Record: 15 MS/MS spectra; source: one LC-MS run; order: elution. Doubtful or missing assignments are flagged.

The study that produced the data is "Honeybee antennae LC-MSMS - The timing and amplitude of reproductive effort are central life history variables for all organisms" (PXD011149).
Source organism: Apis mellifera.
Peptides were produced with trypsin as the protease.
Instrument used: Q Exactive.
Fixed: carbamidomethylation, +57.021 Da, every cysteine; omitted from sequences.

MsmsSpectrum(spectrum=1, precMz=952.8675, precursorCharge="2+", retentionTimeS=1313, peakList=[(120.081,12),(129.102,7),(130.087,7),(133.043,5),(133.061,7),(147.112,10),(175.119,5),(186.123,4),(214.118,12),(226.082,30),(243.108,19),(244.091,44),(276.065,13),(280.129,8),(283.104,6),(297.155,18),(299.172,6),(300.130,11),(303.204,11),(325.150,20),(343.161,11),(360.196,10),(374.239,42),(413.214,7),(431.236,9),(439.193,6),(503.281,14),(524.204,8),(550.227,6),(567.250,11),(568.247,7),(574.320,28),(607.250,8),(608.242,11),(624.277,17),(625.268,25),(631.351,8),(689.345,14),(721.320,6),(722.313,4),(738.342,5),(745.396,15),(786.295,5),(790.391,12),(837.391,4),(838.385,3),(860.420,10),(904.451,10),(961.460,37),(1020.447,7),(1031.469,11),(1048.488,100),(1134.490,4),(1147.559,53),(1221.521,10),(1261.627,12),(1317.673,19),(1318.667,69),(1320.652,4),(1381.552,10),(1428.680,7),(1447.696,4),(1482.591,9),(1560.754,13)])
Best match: DCFTCSNCN[+0.9840]NSLAGQR
P(correct): 90%
PTMs: deamidation on N9
Neutral mass: 1903.720 Da
Annotation:
ion	m/z
y1	175.119
y3	360.196
y4	431.236
y6	631.351
y7	745.396
y8	860.420
y9	1020.447
y10	1134.490
y11	1221.521
y12	1381.552
y13	1482.591
b2	276.065
imm. F	120.081
imm. C(cam)	133.043

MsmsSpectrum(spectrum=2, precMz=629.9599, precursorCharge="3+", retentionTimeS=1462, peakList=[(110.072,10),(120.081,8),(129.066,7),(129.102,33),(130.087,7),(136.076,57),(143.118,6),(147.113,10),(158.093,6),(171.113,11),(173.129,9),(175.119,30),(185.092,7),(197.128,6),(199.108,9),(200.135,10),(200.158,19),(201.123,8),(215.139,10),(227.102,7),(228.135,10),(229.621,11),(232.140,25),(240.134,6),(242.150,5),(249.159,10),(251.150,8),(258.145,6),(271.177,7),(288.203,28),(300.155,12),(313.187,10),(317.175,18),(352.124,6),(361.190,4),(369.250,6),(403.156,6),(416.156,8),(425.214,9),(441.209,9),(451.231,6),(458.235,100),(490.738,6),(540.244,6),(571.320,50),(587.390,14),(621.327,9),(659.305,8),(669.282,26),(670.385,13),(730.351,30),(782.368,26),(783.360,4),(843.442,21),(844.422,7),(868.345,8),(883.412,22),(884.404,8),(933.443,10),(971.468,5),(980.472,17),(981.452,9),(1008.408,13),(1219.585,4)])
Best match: GAGSNVGMN[+0.9840]SGGGGNVLPEGR
P(correct): 35%
Close rivals: GAGSN[+0.9840]VGMNSGGGGNVLPEGR (confidence 30%); GAGSNVGMNSGGGGN[+0.9840]VLPEGR (confidence 25%)
Neutral mass: 1886.858 Da
Annotation, taking the likeliest candidate:
ion	m/z
y1	175.119
y2	232.140
y4	458.235
y4++	229.621
y5	571.320
y6	670.385
b2	129.066
y4-NH3	441.209
a3	158.093

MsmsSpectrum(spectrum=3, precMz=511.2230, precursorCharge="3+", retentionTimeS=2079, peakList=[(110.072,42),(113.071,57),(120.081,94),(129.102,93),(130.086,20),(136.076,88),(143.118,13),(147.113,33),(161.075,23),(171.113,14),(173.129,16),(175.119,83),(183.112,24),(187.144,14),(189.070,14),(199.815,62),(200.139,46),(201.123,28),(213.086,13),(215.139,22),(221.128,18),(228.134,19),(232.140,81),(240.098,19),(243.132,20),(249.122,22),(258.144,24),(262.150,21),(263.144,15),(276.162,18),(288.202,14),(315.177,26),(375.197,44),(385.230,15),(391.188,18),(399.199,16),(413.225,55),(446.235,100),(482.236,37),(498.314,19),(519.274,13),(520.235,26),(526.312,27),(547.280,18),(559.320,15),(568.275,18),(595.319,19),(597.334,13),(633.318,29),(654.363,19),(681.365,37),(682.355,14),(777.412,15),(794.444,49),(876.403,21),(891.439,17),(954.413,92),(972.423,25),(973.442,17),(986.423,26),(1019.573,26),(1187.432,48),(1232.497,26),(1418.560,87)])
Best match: LGEEFEEETVDGR + a sodium ion in place of a proton (+21.982 Da) (site open)
P(correct): 90%
Neutral mass: 1530.647 Da
Annotation:
ion	m/z
y1	175.119
y2	232.140
y4	446.235
y5	547.280
y10	1232.497
y12	1418.560
b2	171.113
a2	143.118
imm. F	120.081

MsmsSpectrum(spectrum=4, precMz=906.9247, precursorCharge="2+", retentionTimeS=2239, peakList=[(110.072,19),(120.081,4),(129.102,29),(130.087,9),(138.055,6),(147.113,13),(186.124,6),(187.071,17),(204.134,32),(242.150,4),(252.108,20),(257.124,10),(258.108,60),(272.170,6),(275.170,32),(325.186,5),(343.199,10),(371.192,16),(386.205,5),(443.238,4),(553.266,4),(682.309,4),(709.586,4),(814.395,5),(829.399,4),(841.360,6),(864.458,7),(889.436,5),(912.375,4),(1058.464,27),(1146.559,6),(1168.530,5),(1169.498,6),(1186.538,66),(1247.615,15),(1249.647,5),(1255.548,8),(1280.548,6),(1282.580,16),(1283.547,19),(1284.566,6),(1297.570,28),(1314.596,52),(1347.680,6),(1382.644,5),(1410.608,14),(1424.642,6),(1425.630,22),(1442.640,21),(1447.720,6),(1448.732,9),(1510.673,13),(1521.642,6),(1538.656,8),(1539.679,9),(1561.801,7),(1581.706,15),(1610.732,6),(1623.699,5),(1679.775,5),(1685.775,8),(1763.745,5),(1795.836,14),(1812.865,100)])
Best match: ADALQQGATQFEQQAGK, carrying a sodium ion in place of a proton (+21.982 Da) at an undetermined site
P(correct): 90%
Neutral mass: 1811.835 Da
Annotation:
ion	m/z
y1	147.113
y2	204.134
y3	275.170
y6	682.309
y11	1186.538
y12	1314.596
y13	1442.640
b2	187.071
b3	258.108
b4	371.192
b12	1282.580
b13	1410.608
b14	1538.656
y1-H2O	129.102
y1-NH3	130.087
y2-H2O	186.124
y4-NH3	386.205
y11-H2O	1168.530
y11-NH3	1169.498
y12-NH3	1297.570
y13-H2O	1424.642
y13-NH3	1425.630
b14-NH3	1521.642
a4	343.199
internal-LQ	242.150
internal-QQ	257.124
imm. F	120.081

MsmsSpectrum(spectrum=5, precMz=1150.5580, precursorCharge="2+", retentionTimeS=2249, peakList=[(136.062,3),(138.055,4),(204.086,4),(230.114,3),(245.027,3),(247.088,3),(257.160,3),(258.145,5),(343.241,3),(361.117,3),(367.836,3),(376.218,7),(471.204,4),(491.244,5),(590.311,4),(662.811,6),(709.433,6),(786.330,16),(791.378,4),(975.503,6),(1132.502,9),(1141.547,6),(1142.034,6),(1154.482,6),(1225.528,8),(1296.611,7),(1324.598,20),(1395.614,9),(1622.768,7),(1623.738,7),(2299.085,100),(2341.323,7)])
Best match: RNEQEEPAAEAVALNSVDTQK picked at isotope +1
P(correct): 90%
PTMs: none
Neutral mass: 2299.101 Da (M+1 peak)
Annotation:
ion	m/z
y3	376.218
y4	491.244
y5	590.311
y7	791.378
y9	975.503
b6	786.330
b10	1154.482
b11	1225.528
b12	1324.598
b12++	662.811
b15	1622.768
y2-H2O	257.160
y2-NH3	258.145
a12	1296.611
prec-NH3++	1141.547
prec	2299.085

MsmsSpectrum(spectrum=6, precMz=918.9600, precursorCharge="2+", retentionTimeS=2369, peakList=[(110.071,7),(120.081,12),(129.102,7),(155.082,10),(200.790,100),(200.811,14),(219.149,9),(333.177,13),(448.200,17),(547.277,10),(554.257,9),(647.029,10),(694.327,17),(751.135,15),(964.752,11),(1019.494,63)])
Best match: FVPGTTSQPEVFVN[+0.9840]GEK
P(correct): 90%
PTMs: deamidation on N14
Neutral mass: 1835.905 Da
Annotation:
ion	m/z
y3	333.177
y4	448.200
y5	547.277
y6	694.327
y9	1019.494
y1-H2O	129.102
a2	219.149
imm. F	120.081

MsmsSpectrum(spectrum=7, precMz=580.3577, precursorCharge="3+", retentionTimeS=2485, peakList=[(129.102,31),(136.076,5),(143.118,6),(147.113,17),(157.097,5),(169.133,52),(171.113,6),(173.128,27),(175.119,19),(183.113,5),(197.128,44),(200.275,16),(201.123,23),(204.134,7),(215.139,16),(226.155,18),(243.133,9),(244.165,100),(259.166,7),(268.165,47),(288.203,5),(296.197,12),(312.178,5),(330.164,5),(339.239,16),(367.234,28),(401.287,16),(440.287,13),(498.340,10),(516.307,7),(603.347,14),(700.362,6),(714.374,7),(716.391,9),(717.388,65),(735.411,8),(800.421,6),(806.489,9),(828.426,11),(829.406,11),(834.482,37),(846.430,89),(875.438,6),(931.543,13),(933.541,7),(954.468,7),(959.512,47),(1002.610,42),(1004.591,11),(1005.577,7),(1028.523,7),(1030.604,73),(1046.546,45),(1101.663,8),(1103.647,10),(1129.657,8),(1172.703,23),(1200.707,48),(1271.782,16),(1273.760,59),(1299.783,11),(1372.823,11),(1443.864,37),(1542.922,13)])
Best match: VPVAVPVDRPVAVPVPK
P(correct): 99%
PTMs: none
Neutral mass: 1738.051 Da
Annotation:
ion	m/z
y1	147.113
y2	244.165
y4	440.287
y12	1273.760
y13	1372.823
y14	1443.864
y15	1542.922
b2	197.128
b3	296.197
b4	367.234
b10	1030.604
b12	1200.707
b13	1299.783
y1-H2O	129.102
y2-H2O	226.155
a2	169.133
a4	339.239
a10	1002.610
a13	1271.782
internal-PVA	268.165

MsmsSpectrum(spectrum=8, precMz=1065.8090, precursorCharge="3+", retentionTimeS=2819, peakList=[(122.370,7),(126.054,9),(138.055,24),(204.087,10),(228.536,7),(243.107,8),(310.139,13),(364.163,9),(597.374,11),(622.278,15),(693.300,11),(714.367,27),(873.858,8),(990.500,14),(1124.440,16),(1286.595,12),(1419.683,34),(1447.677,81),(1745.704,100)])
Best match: LRDIVMFDQNSQPPDPTN[+0.9840]PCSSSGNAGCK picked at isotope +2
P(correct): 30%
Close rivals: LRDIVMFDQNSQPPDPTNPCSSSGNAGCK picked at isotope +3 (confidence 25%)
The extra dalton could be deamidation or an isotope peak.
Neutral mass: 3194.405 Da (M+2 peak)
Annotation, taking the likeliest candidate:
ion	m/z
y3	364.163
y7	693.300
y11	1124.440
y17++	873.858
b5	597.374
b8	990.500
b12	1447.677
internal-GNA	243.107
internal-PPD	310.139

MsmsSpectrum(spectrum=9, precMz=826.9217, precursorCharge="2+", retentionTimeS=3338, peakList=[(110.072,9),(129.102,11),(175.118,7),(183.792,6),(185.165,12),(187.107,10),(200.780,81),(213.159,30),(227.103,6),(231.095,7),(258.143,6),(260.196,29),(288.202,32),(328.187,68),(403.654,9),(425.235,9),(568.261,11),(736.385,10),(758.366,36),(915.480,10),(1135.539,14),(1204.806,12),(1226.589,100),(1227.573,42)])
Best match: VLDVPEELPEEDIR
P(correct): 90%
PTMs: none
Neutral mass: 1651.829 Da
Peptide ends: one end was not made by the enzyme
Annotation:
ion	m/z
y1	175.118
y2	288.202
y6	758.366
y10	1226.589
b2	213.159
b3	328.187
a2	185.165
internal-PE	227.103

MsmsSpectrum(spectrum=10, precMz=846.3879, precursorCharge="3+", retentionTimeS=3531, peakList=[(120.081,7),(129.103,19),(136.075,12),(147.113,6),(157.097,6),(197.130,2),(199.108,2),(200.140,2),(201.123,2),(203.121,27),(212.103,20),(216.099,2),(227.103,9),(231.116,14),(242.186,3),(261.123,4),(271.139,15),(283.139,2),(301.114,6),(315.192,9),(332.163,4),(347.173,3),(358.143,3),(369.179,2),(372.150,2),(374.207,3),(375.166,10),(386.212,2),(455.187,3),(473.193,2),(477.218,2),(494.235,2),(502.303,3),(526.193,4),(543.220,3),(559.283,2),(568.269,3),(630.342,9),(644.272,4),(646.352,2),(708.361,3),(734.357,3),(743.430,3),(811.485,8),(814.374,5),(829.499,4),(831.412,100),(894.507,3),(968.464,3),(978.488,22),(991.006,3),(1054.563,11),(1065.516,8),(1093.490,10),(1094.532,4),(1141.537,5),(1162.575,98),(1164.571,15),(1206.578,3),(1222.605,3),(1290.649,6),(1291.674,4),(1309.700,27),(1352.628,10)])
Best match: DGQATINNQN[+0.9840]GAPNYFPNSFGGPR
P(correct): 45%
Close rivals: DGQATINN[+0.9840]QNGAPNYFPNSFGGPR (confidence 20%); DGQATIN[+0.9840]NQNGAPNYFPNSFGGPR (confidence 20%)
Neutral mass: 2536.142 Da
Annotation, taking the likeliest candidate:
ion	m/z
y4	386.212
y7	734.357
y8	831.412
y9	978.488
y10	1141.537
y12	1352.628
b3	301.114
b4	372.150
b5	473.193
b8	814.374
b5-H2O	455.187
b6-H2O	568.269
internal-GGP	212.103
internal-APN	283.139
internal-PNY	375.166
imm. F	120.081
imm. Y	136.075

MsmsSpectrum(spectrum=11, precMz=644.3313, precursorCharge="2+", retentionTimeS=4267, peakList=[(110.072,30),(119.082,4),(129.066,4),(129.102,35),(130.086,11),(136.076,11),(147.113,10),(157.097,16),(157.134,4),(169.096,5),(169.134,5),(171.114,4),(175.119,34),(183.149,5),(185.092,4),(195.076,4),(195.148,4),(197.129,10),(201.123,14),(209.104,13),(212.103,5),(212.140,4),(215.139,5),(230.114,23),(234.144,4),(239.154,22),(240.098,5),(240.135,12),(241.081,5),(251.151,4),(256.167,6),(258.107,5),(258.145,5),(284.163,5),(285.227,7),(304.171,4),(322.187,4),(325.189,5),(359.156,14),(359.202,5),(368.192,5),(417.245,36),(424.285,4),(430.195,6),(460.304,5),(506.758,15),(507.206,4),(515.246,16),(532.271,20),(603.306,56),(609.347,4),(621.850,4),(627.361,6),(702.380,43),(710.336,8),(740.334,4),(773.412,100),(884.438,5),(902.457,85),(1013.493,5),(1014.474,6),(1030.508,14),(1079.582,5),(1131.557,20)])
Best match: [+43.0058]-LTQEAVADLER
P(correct): 90%
PTMs: carbamylation on the N-terminus
Neutral mass: 1286.648 Da
Annotation:
ion	m/z
y1	175.119
y3	417.245
y4	532.271
y5	603.306
y6	702.380
y7	773.412
y8	902.457
y9	1030.508
y10	1131.557
b1	157.097
b2	258.145
b4	515.246
y8-H2O	884.438
y9-NH3	1013.493
y9-H2O++	506.758
b2-H2O	240.135
b3-H2O	368.192
a1	129.102
internal-AV	171.114
internal-TQ-H2O	212.103
internal-TQ	230.114
internal-QE-H2O	240.098
internal-QE	258.107
internal-TQE	359.156
internal-TQEA	430.195

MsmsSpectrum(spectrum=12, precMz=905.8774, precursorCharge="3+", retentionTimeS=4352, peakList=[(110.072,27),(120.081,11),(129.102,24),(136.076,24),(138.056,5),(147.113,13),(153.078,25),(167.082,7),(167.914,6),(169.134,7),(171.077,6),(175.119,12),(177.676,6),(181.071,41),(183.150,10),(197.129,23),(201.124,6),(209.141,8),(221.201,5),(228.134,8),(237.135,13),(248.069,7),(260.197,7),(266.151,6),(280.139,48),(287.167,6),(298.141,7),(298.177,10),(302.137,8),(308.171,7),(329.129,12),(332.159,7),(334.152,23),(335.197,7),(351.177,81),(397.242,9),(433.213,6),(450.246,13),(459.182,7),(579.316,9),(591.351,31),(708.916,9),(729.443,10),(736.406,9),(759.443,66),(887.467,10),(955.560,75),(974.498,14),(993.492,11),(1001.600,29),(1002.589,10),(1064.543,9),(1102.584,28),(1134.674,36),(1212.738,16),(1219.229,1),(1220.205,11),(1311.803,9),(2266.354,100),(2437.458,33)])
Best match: [+43.0058]-HVAVPVERPVPVPIKVPVPAPYAIK
P(correct): 40%
Neutral mass: 2714.610 Da
Annotation:
ion	m/z
y1	147.113
y2	260.197
y5	591.351
y7	759.443
y9	955.560
y21	2266.354
b1	181.071
b2	280.139
b3	351.177
b4	450.246
y1-H2O	129.102
b23-NH3++	1220.205
a1	153.078
internal-VP-CO	169.134
internal-VP	197.129
internal-PAP	266.151
internal-APY	332.159
imm. H	110.072
imm. Y	136.076

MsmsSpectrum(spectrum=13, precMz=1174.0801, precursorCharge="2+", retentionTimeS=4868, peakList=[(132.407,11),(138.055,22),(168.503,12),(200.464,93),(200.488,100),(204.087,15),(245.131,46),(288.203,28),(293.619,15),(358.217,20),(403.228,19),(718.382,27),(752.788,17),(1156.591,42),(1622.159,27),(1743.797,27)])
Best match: IMLFVGGPCSQ[+0.9840]GPGQVVTDDLR
P(correct): 65%
Close rivals: IMLFVGGPCSQGPGQVVTDDLR picked at isotope +1 (confidence 20%)
The extra dalton could be deamidation or an isotope peak.
Neutral mass: 2346.146 Da
Annotation, taking the likeliest candidate:
ion	m/z
y2	288.203
y3	403.228
y11	1156.591
y17	1743.797
b2	245.131
b3	358.217
b7	718.382

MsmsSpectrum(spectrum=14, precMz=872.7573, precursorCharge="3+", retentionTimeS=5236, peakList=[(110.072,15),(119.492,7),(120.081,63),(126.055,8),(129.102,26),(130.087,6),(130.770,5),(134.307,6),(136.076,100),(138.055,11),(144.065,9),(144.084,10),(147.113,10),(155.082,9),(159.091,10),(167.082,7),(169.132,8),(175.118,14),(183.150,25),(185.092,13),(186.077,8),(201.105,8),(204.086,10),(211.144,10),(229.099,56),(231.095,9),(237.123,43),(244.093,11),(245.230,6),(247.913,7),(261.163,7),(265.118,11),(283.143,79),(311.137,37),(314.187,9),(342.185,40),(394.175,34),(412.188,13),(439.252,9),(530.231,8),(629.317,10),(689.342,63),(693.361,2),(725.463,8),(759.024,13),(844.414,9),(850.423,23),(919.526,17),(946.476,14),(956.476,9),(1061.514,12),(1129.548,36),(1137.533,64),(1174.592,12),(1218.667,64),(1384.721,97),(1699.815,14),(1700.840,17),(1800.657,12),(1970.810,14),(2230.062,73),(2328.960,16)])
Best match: YFTYVNEPSMPILDKEPCWVK
P(correct): 90%
PTMs: only the fixed ones
Neutral mass: 2615.250 Da
Peptide ends: one end was not made by the enzyme
Annotation:
ion	m/z
y1	147.113
y5	689.342
y7	946.476
y8	1061.514
y9	1174.592
y11	1384.721
y14++	850.423
b2	311.137
b3	412.188
y1-H2O	129.102
y1-NH3	130.087
b3-H2O	394.175
a2	283.143
internal-PS-H2O	167.082
internal-PI-CO	183.150
internal-PS	185.092
internal-MP-CO	201.105
internal-PI	211.144
internal-MP	229.099
internal-TY-CO	237.123
internal-NE	244.093
internal-TY	265.118
internal-MPI	342.185
internal-PILD	439.252
imm. F	120.081
imm. Y	136.076
imm. W	159.091

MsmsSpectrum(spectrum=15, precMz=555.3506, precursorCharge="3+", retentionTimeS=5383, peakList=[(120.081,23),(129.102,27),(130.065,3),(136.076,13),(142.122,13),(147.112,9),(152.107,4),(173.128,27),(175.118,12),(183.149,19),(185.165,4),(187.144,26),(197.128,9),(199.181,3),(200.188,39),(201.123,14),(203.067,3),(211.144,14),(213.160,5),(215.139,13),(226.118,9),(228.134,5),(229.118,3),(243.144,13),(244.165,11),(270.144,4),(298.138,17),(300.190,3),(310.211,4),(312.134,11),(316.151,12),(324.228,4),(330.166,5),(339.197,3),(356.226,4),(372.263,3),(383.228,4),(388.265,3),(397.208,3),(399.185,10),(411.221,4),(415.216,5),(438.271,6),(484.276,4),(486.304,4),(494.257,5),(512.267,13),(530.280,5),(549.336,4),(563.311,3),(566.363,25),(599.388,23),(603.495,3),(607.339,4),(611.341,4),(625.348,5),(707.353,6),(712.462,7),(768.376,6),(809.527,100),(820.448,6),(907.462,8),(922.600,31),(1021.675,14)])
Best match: LTLDSIVLPILNKPK
P(correct): 99%
PTMs: none
Neutral mass: 1663.030 Da
Annotation:
ion	m/z
y1	147.112
y2	244.165
y3	372.263
y4	486.304
y5	599.388
y6	712.462
y7	809.527
y8	922.600
y9	1021.675
b2	215.139
b5	530.280
y1-H2O	129.102
b2-H2O	197.128
b3-H2O	310.211
b5-H2O	512.267
b6-H2O	625.348
a2	187.144
prec-H2O+++	549.336
internal-LDS-H2O	298.138
internal-SIV	300.190
internal-LDS	316.151
internal-LPI	324.228
internal-TLD	330.166
internal-LNK	356.226
internal-DSIV	415.216
internal-PILN	438.271
internal-PILNK	566.363